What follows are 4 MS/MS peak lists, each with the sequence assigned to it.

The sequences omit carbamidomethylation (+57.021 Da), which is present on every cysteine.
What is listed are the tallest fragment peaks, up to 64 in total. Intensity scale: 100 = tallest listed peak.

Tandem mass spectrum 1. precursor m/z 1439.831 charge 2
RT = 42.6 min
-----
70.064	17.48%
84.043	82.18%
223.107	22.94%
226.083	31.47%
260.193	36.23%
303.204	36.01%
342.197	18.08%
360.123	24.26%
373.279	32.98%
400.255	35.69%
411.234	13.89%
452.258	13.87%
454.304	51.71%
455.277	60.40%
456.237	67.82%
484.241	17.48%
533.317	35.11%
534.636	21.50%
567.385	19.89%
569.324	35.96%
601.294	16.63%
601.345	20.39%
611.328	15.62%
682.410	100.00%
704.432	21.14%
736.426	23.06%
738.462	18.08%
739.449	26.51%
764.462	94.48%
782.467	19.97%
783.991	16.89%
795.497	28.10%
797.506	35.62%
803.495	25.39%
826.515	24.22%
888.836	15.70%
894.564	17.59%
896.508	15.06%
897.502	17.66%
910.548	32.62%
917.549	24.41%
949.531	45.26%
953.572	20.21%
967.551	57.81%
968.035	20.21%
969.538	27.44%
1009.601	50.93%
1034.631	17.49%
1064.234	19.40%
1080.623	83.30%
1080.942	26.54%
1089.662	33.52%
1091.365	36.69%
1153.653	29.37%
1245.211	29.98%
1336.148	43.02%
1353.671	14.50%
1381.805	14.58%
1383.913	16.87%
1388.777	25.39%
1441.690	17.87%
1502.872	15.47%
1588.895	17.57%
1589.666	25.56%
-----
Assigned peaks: 70.064 -> immonium P; 84.043 -> immonium E-H2O; 260.193 -> y2; 373.279 -> y3; 456.237 -> b4; 569.324 -> b5; 682.410 -> b6; 704.432 -> y6; 795.497 -> b7; 803.495 -> y7; 917.549 -> y9; 1009.601 -> b9; 1080.623 -> b10; 1381.805 -> y27-NH3^2+; 1388.777 -> y14; 1588.895 -> y16
Call: VQDLLLLDVAPLSLGLETAGGVMTVLIK (confidence 0.90)
Modified residues: none; Organism: Equus caballus

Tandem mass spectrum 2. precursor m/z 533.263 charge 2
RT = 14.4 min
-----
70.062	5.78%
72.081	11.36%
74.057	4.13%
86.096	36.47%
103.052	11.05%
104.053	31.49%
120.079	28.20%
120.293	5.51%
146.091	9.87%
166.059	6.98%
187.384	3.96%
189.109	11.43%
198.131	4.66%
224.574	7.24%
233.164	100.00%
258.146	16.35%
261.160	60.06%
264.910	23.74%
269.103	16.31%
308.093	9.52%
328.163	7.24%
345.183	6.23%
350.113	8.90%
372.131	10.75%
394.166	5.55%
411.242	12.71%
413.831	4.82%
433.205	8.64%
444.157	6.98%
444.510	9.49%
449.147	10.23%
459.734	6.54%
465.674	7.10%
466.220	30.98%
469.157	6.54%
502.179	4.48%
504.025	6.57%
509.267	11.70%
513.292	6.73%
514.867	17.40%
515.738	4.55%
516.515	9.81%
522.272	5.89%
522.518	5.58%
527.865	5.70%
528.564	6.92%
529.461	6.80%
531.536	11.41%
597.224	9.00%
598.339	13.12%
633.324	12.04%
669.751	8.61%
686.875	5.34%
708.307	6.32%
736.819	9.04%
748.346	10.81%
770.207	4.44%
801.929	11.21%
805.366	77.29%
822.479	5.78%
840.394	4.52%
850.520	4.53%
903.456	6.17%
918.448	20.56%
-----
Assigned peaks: 72.081 -> immonium V; 86.096 -> immonium L/I; 120.079 -> immonium F; 233.164 -> a2; 261.160 -> b2; 433.205 -> b4; 459.734 -> y8^2+; 633.324 -> y5; 748.346 -> y6; 805.366 -> y7; 918.448 -> y8
Call: FLGDEETVR (confidence 0.95)
Modified residues: none

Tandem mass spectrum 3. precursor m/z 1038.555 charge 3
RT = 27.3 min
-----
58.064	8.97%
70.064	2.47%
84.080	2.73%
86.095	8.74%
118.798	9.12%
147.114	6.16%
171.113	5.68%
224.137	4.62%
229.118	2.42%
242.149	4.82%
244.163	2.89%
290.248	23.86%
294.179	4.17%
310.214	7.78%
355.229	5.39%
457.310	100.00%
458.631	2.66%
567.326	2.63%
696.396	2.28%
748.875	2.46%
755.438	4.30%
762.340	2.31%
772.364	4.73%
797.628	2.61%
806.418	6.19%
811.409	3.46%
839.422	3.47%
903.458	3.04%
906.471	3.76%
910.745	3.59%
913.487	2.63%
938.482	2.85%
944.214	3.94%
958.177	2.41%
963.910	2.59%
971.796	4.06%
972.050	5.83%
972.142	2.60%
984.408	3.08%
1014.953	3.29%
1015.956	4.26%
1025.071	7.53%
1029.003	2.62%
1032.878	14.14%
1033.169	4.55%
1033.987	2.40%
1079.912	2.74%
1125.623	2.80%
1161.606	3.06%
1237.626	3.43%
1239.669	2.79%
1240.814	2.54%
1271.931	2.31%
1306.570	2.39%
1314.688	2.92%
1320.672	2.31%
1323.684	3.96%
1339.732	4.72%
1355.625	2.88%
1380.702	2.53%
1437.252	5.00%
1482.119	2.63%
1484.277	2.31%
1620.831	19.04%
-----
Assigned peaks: 70.064 -> immonium P; 84.080 -> immonium K-NH3; 86.095 -> immonium L/I; 147.114 -> y1; 224.137 -> b2-H2O; 242.149 -> b2; 355.229 -> b3; 748.875 -> b13^2+; 755.438 -> b7; 903.458 -> b17-NH3^2+; 958.177 -> y25^3+; 1025.071 -> b19^2+; 1032.878 -> precursor-NH3^3+; 1125.623 -> b10; 1161.606 -> y9-NH3; 1237.626 -> y21^2+; 1239.669 -> b11; 1314.688 -> y23-H2O^2+; 1323.684 -> y23^2+; 1484.277 -> b26^2+
Call: QLLLTADDRVNPCIGGVILFHETLYQK (confidence 0.90)
Modified residues: only the fixed ones; Organism: Equus caballus

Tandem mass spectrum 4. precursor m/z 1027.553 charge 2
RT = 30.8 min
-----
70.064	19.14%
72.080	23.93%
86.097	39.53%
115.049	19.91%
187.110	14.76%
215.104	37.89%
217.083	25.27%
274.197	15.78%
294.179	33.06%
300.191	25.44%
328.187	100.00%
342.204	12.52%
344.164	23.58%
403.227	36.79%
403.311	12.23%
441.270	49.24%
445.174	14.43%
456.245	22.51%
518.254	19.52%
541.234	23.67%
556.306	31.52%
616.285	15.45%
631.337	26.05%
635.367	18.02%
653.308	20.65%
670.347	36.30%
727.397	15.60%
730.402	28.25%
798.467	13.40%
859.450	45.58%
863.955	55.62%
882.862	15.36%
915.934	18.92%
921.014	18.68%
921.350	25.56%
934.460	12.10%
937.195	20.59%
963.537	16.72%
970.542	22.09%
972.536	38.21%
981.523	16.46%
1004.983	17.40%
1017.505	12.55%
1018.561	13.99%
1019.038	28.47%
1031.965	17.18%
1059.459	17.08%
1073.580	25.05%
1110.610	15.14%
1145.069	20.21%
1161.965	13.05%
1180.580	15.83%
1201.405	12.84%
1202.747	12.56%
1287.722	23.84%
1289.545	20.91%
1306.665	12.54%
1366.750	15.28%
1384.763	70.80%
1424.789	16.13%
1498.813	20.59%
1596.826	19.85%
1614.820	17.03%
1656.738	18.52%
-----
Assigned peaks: 70.064 -> immonium P; 72.080 -> immonium V; 86.097 -> immonium L/I; 187.110 -> a2; 215.104 -> b2; 300.191 -> a3; 328.187 -> b3; 342.204 -> internal ILD; 403.227 -> y3; 441.270 -> b4; 456.245 -> internal ILDN; 518.254 -> y4; 556.306 -> b5; 631.337 -> y5; 635.367 -> y11-H2O^2+; 653.308 -> b6-NH3; 670.347 -> b6; 730.402 -> y6; 859.450 -> y7; 863.955 -> y15^2+; 972.536 -> y8; 981.523 -> b9; 1018.561 -> precursor-H2O^2+; 1019.038 -> precursor-NH3^2+; 1073.580 -> y9; 1287.722 -> y11; 1306.665 -> b12-H2O; 1366.750 -> y12-H2O; 1384.763 -> y12; 1498.813 -> y13; 1596.826 -> y14-NH3
Call: DVILDNPTLTLEVLDEVR (confidence 0.99)
Modified residues: none; Organism: Equus caballus

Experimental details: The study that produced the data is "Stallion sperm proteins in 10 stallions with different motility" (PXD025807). The sample was obtained from Equus caballus. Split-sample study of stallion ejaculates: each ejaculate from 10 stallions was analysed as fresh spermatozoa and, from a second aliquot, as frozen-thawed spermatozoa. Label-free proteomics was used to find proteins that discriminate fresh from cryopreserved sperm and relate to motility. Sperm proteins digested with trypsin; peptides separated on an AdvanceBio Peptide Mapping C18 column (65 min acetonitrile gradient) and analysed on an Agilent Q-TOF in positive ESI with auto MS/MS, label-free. Protease for the digest: trypsin. The experiment used CID for fragmentation.